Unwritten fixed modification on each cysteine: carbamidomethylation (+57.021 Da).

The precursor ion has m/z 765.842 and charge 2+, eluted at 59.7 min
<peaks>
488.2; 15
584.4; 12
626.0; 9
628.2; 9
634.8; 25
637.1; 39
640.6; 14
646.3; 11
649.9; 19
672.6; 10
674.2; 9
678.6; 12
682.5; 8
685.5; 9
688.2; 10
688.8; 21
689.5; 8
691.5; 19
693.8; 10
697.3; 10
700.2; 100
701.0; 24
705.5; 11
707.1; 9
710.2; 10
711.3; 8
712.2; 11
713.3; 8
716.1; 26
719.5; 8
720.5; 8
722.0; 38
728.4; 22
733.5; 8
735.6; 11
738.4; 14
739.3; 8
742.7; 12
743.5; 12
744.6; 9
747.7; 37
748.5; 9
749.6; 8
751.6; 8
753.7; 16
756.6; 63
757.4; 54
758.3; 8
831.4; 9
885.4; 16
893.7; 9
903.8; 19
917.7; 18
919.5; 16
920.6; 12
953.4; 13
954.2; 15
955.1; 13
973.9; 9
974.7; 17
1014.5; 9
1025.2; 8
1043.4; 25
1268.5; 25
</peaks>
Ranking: {"AGTGTEEGAGPDPQML": "highly likely"}
Calculated monoisotopic mass: 1529.6668 Da
Explained intensity: 26%
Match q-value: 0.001
Source protein: Apolipoprotein A-V (APOA5, Q6Q788)
Measured neutral mass: 1529.669 Da
Fragment ions:
- 488.2: y4
- 628.2: b7-H2O
- 646.3: b7
- 700.2: y6
- 756.6: precursor-H2O^2+
- 831.4: b10
- 885.4: y9
- 1014.5: y10
- 1043.4: b12
- 1268.5: b14

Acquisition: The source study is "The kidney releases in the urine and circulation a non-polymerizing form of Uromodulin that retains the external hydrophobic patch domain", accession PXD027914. The material is from Homo sapiens. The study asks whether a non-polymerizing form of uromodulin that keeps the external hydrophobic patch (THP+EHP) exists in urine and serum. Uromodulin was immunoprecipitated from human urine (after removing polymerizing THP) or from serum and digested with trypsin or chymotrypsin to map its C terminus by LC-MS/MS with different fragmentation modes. Experimental condition: method: Orbitrap Fusion Lumos, chymotrypsin digest, CID. Peptides were produced with chymotrypsin as the protease. The method of fragmentation was CID. Fragments were measured at unit resolution, so match them within 0.5 m/z.